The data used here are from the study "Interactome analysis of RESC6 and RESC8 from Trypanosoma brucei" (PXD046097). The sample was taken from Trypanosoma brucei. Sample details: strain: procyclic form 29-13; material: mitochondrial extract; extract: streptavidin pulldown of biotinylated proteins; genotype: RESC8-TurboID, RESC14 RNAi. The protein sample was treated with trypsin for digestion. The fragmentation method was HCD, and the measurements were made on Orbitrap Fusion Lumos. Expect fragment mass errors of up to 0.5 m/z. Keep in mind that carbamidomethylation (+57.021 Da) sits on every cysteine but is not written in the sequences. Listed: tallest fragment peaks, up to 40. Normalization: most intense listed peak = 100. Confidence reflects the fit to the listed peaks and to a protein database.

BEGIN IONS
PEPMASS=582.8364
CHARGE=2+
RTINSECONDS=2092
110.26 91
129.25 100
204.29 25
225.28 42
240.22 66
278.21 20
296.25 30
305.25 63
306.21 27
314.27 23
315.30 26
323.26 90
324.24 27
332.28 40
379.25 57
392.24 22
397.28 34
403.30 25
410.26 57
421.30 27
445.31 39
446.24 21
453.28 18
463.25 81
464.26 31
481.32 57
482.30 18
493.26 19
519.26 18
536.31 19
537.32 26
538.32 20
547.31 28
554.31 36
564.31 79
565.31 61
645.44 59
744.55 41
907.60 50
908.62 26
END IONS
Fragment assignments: 129.25 is y1-H2O, 204.29 is y2, 240.22 is b2-H2O, 314.27 is y3-H2O, 315.30 is y3-NH3, 323.26 is y6^2, 332.28 is y3, 403.30 is b3-H2O, 421.30 is b3, 445.31 is y4, 481.32 is b8^2, 645.44 is y6, 744.55 is y7, 907.60 is y8, 908.62 is y8 13C
Match: EKYVSLIQGK
Reliability: almost certain
Mods: none
Monoisotopic mass: 1163.6550 Da
Precursor mass error: +2.8 ppm
Explained intensity: 42%
Cleavages seen: 6 of 9
Source protein: Uncharacterized protein (Tb08.5H5.480, Q57UJ2)
Protein's organism: Trypanosoma brucei
Precursor neutral mass: 1163.658 Da